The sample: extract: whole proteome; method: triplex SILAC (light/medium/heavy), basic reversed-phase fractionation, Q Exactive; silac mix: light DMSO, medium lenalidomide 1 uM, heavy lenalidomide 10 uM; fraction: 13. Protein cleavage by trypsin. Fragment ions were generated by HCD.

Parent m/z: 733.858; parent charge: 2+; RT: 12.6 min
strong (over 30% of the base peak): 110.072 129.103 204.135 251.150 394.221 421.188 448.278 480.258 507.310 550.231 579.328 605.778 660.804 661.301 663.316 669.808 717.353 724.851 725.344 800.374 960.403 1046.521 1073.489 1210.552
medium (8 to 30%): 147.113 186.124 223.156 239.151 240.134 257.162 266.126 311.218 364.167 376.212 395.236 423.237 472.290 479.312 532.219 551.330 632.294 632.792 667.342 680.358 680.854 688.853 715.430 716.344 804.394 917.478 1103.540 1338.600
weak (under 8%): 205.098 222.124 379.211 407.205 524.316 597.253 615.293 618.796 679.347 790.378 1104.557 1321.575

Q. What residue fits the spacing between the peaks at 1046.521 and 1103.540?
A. The step is 57.019; glycine (G) has residue mass 57.021 and matches it.

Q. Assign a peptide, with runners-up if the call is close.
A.
1. KQHIC(cam)HIEGC(cam)GK [firm]

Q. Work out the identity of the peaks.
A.
| m/z | ion |
|---|---|
| 147.113 | y1+ +K |
| 204.135 | y2+ +G |
| 364.167 | y3+ +C(cam) |
| 421.188 | y4+ +G |
| 550.231 | y5+ +E |
| 663.316 | y6+ +I |
| 800.374 | y7+ +H |
| 960.403 | y8+ +C(cam) |
| 1073.489 | y9+ +I |
| 1210.552 | y10+ +H |
| 605.778 | y10++ |
| 1338.600 | y11+ +Q |
| 669.808 | y11++ |
| 257.162 | b2+ +KQ |
| 394.221 | b3+ +H |
| 507.310 | b4+ +I |
| 667.342 | b5+ +C(cam) |
| 804.394 | b6+ +H |
| 917.478 | b7+ +I |
| 1046.521 | b8+ +E |
| 1103.540 | b9+ +G |
| 632.294 | b10++ +C(cam) |
| 660.804 | b11++ +G |
| 129.103 | y1-H2O+ |
| 186.124 | y2-H2O+ |
| 532.219 | y5-H2O+ |
| 1321.575 | y11-NH3+ |
| 661.301 | y11-NH3++ |
| 239.151 | b2-H2O+ |
| 240.134 | b2-NH3+ |
| 376.212 | b3-H2O+ |
| 479.312 | a4+ |
| 724.851 | precursor-H2O++ |
| 725.344 | precursor-NH3++ |
| 223.156 | internal-HI-CO |
| 251.150 | internal-HI |
| 266.126 | internal-QH |
| 379.211 | internal-QHI |
| 110.072 | immonium H |